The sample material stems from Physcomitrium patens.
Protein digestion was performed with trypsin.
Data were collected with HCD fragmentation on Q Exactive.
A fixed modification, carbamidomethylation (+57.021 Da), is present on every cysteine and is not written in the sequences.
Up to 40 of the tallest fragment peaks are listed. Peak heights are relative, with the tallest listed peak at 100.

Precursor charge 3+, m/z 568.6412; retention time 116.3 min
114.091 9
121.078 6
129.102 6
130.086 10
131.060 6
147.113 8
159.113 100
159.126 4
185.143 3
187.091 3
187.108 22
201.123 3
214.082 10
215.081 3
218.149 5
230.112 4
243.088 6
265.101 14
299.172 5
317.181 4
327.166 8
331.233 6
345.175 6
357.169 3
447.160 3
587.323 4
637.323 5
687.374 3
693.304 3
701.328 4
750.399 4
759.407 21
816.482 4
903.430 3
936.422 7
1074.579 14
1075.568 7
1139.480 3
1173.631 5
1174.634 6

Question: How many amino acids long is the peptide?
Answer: Its length is 16 residues.

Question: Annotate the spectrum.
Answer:
ion	m/z
a2	159.113
b2	187.108
y14^2	759.407
y9	1074.579
y1-17	130.086
y1	147.113
y10+i	1174.634
y3	331.233
int(GSSL)	345.175
y1-18	129.102
y10	1173.631
y2	218.149
y14-18^2	750.399
y10^2	587.323
y7	816.482
y2-17	201.123
y12^2	687.374

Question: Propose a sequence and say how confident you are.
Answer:
- SVGSSLVEEDKIELAK, high, 99%